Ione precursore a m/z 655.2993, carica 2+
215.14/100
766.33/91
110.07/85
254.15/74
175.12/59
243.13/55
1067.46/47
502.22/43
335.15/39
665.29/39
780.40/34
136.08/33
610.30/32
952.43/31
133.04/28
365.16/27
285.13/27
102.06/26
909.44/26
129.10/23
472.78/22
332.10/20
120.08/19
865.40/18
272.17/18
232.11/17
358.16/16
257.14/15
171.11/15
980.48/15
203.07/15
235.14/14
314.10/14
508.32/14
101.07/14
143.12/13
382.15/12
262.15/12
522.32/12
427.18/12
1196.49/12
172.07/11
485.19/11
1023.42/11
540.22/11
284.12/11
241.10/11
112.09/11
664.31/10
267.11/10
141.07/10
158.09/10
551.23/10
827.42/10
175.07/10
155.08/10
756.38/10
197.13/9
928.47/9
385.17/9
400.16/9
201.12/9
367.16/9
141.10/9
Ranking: {"LEDSVTYHCSR": "99%"}
PTMs: none
Precursor error: +5.5 ppm
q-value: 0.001
Organism: Homo sapiens
Observed mass: 1308.584 Da
Order not fixed by the main ion series: none
Peak annotations: 215.14 -> a2, 766.33 -> y6, 110.07 -> imm(H), 175.12 -> y1, 243.13 -> b2, 1067.46 -> y9, 502.22 -> y4, 665.29 -> y5, 136.08 -> imm(Y), 952.43 -> y8, 365.16 -> y3, 102.06 -> imm(E), 865.40 -> y7, 358.16 -> b3, 203.07 -> int(DS), 262.15 -> y2, 427.18 -> b4-H2O, 1196.49 -> y10, 485.19 -> y4-NH3, 112.09 -> imm(R-NH3), 158.09 -> y1-NH3, 175.07 -> int(DS-CO), 201.12 -> int(VT)

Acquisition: The sample under study is from Homo sapiens. Peptides were produced with trypsin as the protease. Setup: Q Exactive, HCD.